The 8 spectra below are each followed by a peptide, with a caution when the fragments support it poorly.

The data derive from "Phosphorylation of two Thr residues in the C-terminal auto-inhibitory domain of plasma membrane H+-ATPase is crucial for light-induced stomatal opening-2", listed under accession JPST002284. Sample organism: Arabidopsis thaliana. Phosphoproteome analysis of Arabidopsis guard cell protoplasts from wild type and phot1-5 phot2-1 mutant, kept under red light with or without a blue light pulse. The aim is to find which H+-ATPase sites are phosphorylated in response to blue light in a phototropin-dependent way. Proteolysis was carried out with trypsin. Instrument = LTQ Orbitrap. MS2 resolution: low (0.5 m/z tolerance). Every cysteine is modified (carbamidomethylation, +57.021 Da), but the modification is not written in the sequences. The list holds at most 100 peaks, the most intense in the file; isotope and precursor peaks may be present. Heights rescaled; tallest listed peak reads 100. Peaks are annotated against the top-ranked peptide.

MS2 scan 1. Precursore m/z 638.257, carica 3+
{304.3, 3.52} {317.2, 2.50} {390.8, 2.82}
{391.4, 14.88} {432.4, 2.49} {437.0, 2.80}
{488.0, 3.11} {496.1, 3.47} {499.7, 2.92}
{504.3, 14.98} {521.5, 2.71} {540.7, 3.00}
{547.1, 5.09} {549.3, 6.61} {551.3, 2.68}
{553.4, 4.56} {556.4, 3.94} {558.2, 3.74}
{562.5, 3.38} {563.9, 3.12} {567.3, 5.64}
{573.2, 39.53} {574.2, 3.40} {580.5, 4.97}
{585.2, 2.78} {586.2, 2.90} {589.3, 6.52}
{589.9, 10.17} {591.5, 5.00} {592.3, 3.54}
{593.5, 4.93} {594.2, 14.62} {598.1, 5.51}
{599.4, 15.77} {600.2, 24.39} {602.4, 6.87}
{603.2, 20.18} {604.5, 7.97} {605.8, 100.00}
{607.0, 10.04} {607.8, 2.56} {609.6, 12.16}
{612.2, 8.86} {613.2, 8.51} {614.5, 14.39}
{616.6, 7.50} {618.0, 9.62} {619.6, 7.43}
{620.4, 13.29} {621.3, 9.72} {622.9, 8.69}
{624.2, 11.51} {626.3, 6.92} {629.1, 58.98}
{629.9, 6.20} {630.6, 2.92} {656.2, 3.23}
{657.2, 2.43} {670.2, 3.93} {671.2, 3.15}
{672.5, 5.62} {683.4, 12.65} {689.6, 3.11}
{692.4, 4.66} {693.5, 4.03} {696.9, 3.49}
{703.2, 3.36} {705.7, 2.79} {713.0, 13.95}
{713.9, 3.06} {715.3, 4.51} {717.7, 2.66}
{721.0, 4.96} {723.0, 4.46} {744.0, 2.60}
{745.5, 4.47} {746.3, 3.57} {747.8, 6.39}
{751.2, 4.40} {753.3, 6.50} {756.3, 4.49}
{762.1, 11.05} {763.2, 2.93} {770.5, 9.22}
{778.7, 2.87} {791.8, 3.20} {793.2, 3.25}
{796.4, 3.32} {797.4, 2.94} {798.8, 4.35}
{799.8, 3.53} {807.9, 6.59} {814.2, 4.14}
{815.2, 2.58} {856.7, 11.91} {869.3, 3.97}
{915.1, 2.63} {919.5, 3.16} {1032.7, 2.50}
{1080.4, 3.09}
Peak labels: 304.3 -> y(2), 317.2 -> b(3), 391.4 -> y(3), 504.3 -> y(4), 547.1 -> b(5), 600.2 -> y(10) 2+, 603.2 -> y(5), 605.8 -> parent-H3PO4 3+, 609.6 -> y(15) 3+, 713.0 -> b(13)-H3PO4 2+, 756.3 -> b(14)-H3PO4 2+, 762.1 -> b(13) 2+, 770.5 -> y(6), 856.7 -> y(14) 2+
Call: SNDDDS(ph)KSTIS(ph)VLSER - about even, 50%; alternatively SNDDDSKS(ph)TIS(ph)VLSER - less likely, 20%; alternatively SNDDDS(ph)KST(ph)ISVLSER - less likely, 10%; alternatively SNDDDS(ph)KS(ph)TISVLSER - less likely, 10%
Positional isomers that this scan does not fully resolve.

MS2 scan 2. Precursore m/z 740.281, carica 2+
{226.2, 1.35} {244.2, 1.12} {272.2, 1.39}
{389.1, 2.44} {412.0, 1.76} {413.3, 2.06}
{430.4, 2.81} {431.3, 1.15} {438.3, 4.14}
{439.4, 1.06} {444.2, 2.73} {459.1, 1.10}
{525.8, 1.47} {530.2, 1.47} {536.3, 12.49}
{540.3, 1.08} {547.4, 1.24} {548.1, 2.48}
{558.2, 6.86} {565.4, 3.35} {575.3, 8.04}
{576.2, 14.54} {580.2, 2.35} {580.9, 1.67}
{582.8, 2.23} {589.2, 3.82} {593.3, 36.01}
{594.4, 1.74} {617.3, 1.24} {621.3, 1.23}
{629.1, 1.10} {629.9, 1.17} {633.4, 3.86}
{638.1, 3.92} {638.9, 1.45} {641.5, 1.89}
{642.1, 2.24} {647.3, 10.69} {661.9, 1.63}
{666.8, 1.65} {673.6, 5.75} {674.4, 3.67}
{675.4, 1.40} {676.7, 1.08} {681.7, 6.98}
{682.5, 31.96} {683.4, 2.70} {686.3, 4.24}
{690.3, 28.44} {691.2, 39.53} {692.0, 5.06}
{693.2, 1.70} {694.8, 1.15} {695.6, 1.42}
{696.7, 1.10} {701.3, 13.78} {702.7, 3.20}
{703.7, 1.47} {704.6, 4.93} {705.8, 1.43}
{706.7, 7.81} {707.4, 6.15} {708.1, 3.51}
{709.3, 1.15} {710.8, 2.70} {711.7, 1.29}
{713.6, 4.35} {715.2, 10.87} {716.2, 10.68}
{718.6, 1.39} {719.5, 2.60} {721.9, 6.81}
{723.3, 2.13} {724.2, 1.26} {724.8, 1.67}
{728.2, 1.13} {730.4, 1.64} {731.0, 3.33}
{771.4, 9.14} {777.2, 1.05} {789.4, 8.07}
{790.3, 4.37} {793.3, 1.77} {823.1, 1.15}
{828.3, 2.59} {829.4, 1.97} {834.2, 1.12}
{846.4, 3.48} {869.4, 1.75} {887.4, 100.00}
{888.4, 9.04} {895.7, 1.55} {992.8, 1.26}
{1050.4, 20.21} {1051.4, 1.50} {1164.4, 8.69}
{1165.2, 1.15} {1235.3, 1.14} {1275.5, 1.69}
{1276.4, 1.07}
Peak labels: 413.3 -> b(4)-NH3, 430.4 -> b(4), 431.3 -> b(4) M+1, 438.3 -> y(4)-H3PO4, 439.4 -> y(4)-H3PO4 M+1, 444.2 -> y(7) 2+, 536.3 -> y(4), 565.4 -> a(5), 575.3 -> b(5)-H2O, 576.2 -> b(5)-NH3, 582.8 -> y(9) 2+, 593.3 -> b(5), 594.4 -> b(5) M+1, 647.3 -> y(10) 2+, 686.3 -> y(5)-NH3, 690.3 -> b(6), 691.2 -> parent-H3PO4 2+, 789.4 -> y(7)-H3PO4, 846.4 -> b(8)-H3PO4, 887.4 -> y(7), 888.4 -> y(7) M+1, 1050.4 -> y(8), 1051.4 -> y(8) M+1, 1164.4 -> y(9)
Call: SVENYPSS(ph)PS(ph)PR - highly likely, 95%
Modified residues: phosphorylation on S8 and phosphorylation on S10; Calculated mass: 1478.5480 Da

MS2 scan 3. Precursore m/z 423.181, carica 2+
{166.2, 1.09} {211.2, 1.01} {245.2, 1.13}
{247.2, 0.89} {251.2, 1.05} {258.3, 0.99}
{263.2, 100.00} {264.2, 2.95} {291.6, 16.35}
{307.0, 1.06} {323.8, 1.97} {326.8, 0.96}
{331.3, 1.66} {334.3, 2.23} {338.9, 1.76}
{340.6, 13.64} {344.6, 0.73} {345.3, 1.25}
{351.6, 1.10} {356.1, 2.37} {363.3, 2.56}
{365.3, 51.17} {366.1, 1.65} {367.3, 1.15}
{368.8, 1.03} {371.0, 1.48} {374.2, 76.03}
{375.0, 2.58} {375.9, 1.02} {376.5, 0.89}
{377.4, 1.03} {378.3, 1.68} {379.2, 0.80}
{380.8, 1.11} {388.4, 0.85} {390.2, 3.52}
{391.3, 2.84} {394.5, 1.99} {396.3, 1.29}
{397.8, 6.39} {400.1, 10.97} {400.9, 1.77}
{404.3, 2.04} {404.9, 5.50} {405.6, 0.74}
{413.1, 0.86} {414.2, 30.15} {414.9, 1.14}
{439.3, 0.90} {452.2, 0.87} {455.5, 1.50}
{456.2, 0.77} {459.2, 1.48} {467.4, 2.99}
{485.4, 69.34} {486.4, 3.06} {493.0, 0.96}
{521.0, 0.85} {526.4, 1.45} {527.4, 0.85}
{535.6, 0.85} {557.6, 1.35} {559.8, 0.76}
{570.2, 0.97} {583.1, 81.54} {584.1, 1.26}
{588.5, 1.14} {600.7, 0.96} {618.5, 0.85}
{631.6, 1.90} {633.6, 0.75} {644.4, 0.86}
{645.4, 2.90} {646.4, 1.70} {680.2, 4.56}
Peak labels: 263.2 -> y(2), 291.6 -> b(6)-H3PO4 2+, 334.3 -> y(3), 340.6 -> b(6) 2+, 374.2 -> parent-H3PO4 2+, 414.2 -> parent-H2O 2+, 485.4 -> b(5)-H3PO4, 486.4 -> b(5)-H3PO4 M+1, 583.1 -> b(5), 584.1 -> b(5) M+1, 680.2 -> b(6)
Call: RTSS(ph)APF - about even, 60%; alternatively RT(ph)SSAPF - less likely, 20%; alternatively RTS(ph)SAPF - less likely, 15%
Positional isomers that this scan does not fully resolve.

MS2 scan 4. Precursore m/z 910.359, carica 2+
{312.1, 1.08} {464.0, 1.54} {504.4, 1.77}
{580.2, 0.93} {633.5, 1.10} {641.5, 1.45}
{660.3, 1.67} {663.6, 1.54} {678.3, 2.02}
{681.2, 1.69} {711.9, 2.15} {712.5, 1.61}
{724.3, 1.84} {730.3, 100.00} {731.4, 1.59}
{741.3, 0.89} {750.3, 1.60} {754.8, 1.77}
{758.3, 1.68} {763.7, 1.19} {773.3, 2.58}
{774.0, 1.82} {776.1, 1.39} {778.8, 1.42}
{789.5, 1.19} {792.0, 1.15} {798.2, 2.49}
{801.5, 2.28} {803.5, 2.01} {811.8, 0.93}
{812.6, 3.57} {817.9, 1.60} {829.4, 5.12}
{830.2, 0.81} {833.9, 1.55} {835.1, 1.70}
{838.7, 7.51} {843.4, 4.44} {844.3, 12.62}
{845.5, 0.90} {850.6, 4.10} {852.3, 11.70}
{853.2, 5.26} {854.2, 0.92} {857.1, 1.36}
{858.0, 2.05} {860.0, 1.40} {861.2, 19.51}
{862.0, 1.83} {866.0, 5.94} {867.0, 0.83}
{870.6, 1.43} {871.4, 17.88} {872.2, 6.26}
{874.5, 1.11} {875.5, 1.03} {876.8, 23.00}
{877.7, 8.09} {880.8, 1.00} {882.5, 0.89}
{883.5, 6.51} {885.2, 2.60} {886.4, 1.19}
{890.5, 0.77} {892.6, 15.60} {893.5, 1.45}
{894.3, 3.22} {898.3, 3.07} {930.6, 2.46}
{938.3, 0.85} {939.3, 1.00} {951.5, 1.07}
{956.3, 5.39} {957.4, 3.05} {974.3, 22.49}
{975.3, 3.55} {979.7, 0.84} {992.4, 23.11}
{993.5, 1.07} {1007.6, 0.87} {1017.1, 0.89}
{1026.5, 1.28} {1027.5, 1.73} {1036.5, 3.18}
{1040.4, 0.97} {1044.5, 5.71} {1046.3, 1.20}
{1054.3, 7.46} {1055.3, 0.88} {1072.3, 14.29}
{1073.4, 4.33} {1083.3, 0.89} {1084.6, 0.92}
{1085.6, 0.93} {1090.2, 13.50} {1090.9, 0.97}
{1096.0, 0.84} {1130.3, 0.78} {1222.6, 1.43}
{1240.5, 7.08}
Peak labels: 678.3 -> b(7)-H3PO4, 730.3 -> y(7), 731.4 -> y(7) M+1, 829.4 -> y(8), 830.2 -> y(8) M+1, 861.2 -> parent-H3PO4 2+, 974.3 -> b(9)-NH3, 975.3 -> b(9)-NH3 M+1, 992.4 -> b(10)-H3PO4, 993.5 -> b(10)-H3PO4 M+1, 1044.5 -> y(10), 1072.3 -> b(10)-H2O, 1090.2 -> b(10), 1240.5 -> y(12)
Call: SGS(ph)ST(ph)PVNTVPENDGAK - about even, 50%; alternatively SGS(ph)S(ph)TPVNTVPENDGAK - less likely, 35%; alternatively SGSS(ph)T(ph)PVNTVPENDGAK - less likely, 5%
Positional isomers that this scan does not fully resolve.

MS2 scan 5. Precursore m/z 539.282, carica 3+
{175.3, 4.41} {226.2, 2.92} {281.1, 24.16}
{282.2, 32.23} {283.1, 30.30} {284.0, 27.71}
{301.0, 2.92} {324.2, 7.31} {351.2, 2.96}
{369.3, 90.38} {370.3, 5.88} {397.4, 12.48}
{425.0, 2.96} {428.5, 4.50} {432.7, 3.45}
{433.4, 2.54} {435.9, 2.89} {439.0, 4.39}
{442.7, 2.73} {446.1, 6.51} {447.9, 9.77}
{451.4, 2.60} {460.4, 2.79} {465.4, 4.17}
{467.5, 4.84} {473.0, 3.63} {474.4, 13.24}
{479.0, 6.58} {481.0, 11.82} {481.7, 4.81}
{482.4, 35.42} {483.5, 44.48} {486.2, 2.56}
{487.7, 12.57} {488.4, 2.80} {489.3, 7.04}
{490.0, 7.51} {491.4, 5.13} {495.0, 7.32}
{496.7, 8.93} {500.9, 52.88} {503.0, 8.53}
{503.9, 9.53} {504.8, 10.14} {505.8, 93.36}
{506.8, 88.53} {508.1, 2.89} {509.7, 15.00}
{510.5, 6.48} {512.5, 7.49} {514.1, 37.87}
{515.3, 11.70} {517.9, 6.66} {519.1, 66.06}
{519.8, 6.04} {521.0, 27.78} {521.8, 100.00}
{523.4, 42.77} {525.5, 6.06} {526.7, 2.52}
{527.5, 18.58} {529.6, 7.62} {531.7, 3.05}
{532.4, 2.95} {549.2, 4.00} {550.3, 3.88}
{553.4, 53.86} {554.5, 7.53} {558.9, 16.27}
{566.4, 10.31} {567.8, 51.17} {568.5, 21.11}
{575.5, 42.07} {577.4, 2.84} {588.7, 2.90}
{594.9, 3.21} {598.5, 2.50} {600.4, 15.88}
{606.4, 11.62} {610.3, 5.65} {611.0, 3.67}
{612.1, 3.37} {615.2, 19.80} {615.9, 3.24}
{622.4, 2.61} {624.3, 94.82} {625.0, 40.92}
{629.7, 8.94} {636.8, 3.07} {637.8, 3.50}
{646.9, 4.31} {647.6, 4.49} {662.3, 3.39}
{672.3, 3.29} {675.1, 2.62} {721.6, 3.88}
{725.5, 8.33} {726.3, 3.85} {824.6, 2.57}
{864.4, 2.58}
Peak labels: 175.3 -> y(1), 324.2 -> b(2), 369.3 -> y(3), 370.3 -> y(3) M+1, 397.4 -> b(8)-H3PO4 2+, 447.9 -> b(9)-H3PO4 2+, 482.4 -> y(4), 483.5 -> b(10)-H3PO4 2+, 487.7 -> b(9)-H2O 2+ or y(14) 3+, 496.7 -> b(9) 2+, 519.1 -> b(11)-H3PO4 2+, 523.4 -> b(10)-H2O 2+, 549.2 -> b(4), 553.4 -> y(5), 554.5 -> y(5) M+1, 558.9 -> b(11)-H2O 2+, 567.8 -> b(11) 2+, 575.5 -> b(12)-H3PO4 2+, 606.4 -> y(6)-H2O, 624.3 -> y(6) or b(12) 2+, 725.5 -> y(7), 726.3 -> y(7) M+1
Call: RS(ph)PKPSSATAALPPR - highly likely, 85%; alternatively RSPKPSS(ph)ATAALPPR - less likely, 5%; alternatively RSPKPS(ph)SATAALPPR - less likely, 5%
Positional isomers that this scan does not fully resolve.
Modified residues: phosphorylation on S2; Calculated mass: 1614.8243 Da

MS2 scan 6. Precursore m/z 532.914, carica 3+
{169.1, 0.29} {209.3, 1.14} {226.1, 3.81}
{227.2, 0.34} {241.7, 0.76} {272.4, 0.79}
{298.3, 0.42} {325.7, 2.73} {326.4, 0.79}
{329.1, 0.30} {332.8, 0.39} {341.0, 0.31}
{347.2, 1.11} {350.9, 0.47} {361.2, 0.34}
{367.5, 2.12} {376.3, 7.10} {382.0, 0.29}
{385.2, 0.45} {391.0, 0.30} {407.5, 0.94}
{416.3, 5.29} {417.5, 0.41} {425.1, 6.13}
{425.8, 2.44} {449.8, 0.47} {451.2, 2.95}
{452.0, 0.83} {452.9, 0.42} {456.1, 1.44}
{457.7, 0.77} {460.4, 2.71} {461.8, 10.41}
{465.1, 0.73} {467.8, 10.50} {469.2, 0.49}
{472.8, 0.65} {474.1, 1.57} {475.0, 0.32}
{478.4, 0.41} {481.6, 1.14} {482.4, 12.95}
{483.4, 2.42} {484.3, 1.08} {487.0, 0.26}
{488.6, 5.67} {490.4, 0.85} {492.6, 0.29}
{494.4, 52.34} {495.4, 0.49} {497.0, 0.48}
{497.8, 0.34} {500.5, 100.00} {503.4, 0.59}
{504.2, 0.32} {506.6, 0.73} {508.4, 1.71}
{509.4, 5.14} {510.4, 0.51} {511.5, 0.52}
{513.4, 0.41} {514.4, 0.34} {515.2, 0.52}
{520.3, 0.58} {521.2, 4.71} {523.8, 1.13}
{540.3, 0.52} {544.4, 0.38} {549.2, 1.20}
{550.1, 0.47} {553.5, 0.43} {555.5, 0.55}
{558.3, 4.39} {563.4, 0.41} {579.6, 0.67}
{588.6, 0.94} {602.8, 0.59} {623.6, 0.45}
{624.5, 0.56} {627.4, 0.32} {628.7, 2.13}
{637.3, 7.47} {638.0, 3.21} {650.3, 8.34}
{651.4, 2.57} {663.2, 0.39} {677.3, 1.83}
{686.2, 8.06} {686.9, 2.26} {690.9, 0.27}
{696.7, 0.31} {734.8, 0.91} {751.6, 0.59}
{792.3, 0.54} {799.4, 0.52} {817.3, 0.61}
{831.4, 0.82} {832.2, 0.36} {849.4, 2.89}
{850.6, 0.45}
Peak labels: 325.7 -> y(6) 2+, 425.1 -> b(8)-H3PO4 2+, 451.2 -> b(4)-H3PO4, 452.0 -> b(4)-H3PO4 M+1, 482.4 -> y(4), 483.4 -> y(4) M+1, 500.5 -> parent-H3PO4 3+, 509.4 -> b(10)-H3PO4 2+, 521.2 -> a(4), 637.3 -> y(12)-H3PO4 2+, 650.3 -> y(6), 651.4 -> y(6) M+1, 686.2 -> y(12) 2+, 849.4 -> b(8)-H3PO4, 850.6 -> b(8)-H3PO4 M+1
Call: KPS(ph)RGSSS(ph)PAPLPR - about even, 40%; alternatively KPSRGS(ph)SS(ph)PAPLPR - less likely, 20%; alternatively KPS(ph)RGSS(ph)SPAPLPR - less likely, 10%; alternatively KPS(ph)RGS(ph)SSPAPLPR - less likely, 5%; alternatively none of these - less likely, 25%
Positional isomers that this scan does not fully resolve.

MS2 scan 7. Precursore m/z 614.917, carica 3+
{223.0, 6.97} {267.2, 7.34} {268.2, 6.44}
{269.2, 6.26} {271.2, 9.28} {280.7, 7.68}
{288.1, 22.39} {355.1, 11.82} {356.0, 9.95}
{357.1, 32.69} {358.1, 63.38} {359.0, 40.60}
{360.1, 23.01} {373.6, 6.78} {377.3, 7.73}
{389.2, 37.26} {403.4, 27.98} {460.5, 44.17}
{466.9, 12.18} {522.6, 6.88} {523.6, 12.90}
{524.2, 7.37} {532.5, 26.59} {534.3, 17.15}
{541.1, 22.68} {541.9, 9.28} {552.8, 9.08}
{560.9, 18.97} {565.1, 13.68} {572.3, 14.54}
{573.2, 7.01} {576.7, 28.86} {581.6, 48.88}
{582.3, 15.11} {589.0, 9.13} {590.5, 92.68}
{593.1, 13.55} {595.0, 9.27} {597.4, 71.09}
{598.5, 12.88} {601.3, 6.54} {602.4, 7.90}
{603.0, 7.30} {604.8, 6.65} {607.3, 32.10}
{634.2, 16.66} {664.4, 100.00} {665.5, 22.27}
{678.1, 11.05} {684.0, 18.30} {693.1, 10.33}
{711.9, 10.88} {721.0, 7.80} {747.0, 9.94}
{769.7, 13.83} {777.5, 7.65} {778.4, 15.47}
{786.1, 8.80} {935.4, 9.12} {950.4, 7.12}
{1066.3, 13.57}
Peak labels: 271.2 -> y(2)-NH3, 288.1 -> y(2), 389.2 -> y(7) 2+, 403.4 -> y(3), 460.5 -> y(4), 541.1 -> y(10) 2+ or b(11)-H3PO4 2+, 590.5 -> b(11) 2+, 607.3 -> y(5), 664.4 -> y(6), 665.5 -> y(6) M+1, 711.9 -> b(14)-H2O 2+, 721.0 -> b(14) 2+, 777.5 -> y(7), 778.4 -> b(15) 2+, 786.1 -> b(16)-H3PO4 2+ or y(15)-H2O 2+, 935.4 -> b(9), 1066.3 -> b(10)
Call: SS(ph)SSGNYDGMLGFGDLR - less likely, 25%; alternatively SSSS(ph)GNYDGMLGFGDLR - less likely, 25%; alternatively SSS(ph)SGNYDGMLGFGDLR - less likely, 25%; alternatively S(ph)SSSGNYDGMLGFGDLR - less likely, 15%
Positional isomers that this scan does not fully resolve.

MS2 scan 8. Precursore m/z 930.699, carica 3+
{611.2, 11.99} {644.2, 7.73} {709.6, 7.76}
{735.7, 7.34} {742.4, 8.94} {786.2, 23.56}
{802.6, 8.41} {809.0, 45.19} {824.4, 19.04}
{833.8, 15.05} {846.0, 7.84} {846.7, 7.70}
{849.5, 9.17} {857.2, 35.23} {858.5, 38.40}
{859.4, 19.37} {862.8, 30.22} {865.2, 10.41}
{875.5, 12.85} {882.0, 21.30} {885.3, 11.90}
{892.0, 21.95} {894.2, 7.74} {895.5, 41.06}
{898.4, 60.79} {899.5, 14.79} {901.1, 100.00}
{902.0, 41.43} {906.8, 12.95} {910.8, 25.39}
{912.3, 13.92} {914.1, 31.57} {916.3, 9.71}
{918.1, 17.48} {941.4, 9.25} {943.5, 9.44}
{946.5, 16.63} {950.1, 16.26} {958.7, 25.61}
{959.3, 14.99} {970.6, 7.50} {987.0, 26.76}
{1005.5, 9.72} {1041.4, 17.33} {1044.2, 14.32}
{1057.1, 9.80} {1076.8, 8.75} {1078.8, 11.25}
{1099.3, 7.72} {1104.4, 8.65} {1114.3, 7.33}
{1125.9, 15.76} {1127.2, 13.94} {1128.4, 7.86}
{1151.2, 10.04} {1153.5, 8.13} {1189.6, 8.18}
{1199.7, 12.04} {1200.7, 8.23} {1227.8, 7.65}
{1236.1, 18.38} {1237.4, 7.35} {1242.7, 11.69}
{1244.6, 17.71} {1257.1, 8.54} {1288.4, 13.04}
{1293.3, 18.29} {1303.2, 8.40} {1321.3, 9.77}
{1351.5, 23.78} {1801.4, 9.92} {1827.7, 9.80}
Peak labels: 809.0 -> b(14) 2+, 849.5 -> b(15)-H2O 2+, 857.2 -> y(8)-H2O, 858.5 -> b(15) 2+, 875.5 -> y(8), 898.4 -> parent-H3PO4 3+, 914.1 -> b(16)-H2O 2+, 958.7 -> b(17) 2+, 987.0 -> b(18) 2+, 1189.6 -> b(10), 1236.1 -> b(22) 2+, 1244.6 -> b(23)-H3PO4 2+, 1288.4 -> b(11), 1351.5 -> b(24) 2+
Call: VWGPDGNNYWVAQEVEAGDS(ph)DTDDA - more likely than not, 80%; alternatively VWGPDGNNYWVAQEVEAGDSDT(ph)DDA - less likely, 10%
Positional isomers that this scan does not fully resolve.